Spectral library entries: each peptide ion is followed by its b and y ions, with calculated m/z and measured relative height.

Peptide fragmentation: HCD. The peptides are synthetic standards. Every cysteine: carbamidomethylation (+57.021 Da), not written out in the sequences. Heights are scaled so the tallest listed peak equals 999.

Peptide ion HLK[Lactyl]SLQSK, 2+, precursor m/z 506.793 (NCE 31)
147.113 525 y1
234.145 475 y2
251.150 999 b2
326.195 121 b5++
362.203 252 y3
433.740 67 b7++
438.263 36 y7++
451.266 137 b3
475.287 62 y4
538.298 229 b4
562.320 205 y5
651.382 256 b5
762.436 827 y6
779.441 224 b6
866.473 82 b7
875.520 336 y7

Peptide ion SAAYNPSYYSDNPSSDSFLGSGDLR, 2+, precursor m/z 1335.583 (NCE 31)
159.076 478 b2
175.119 327 y1
230.114 592 b3
288.203 635 y2
393.177 252 b4
460.251 243 y4
507.220 451 b5
547.283 323 y5
604.305 999 y6
669.320 71 y13++
691.305 109 b7
717.389 258 y7
854.368 69 b8
864.457 183 y8
908.903 92 y17++
951.489 448 y9
1017.431 35 b9
1066.516 401 y10
1082.477 267 y20++
1153.548 186 y11
1240.580 145 y12
1333.533 20 b12
1337.633 719 y13
1451.676 603 y14
1566.703 192 y15
1653.735 336 y16
1816.798 289 y17

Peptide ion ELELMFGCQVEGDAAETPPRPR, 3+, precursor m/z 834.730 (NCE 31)
175.119 319 y1
243.134 853 b2
263.166 17 y4++
311.693 12 y5++
372.177 235 b3
426.738 44 y7++
485.261 46 b4
497.775 187 y9++
555.289 66 y10++
583.799 81 y11++
616.301 16 b5
622.378 238 y5
648.321 228 y12++
697.855 116 y13++
723.426 102 y6
761.884 86 y14++
763.370 54 b6
820.391 68 b7
841.899 166 y15++
870.410 999 y16++
943.944 936 y17++
994.543 181 y9
1009.465 843 y18++
1066.007 639 y19++
1130.528 601 y20++
1164.535 43 b21++
1166.591 130 y11
1207.549 44 b10

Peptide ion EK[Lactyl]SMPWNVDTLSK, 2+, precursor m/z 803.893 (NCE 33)
147.113 105 y1
234.145 134 y2
330.166 208 b2
347.229 66 y3
417.198 323 b3
448.277 139 y4
530.277 120 y9++
548.238 13 b4
563.304 180 y5
595.797 26 y10++
662.372 107 y6
776.415 195 y7
962.494 122 y8
1059.547 999 y9
1190.587 96 y10
1277.620 271 y11

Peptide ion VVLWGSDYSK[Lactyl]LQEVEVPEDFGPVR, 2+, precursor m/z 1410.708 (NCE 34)
175.119 171 y1
199.144 141 b2
312.228 79 b3
371.240 35 y3
428.262 73 y4
498.307 18 b4
555.329 24 b5
575.330 438 y5
690.357 65 y6
916.452 999 y8
1007.483 19 b9
1015.521 152 y9
1144.563 144 y10
1207.599 26 b10
1243.632 138 y11
1372.674 94 y12
1500.733 99 y13
1613.817 83 y14
1813.933 23 y15
1900.965 27 y16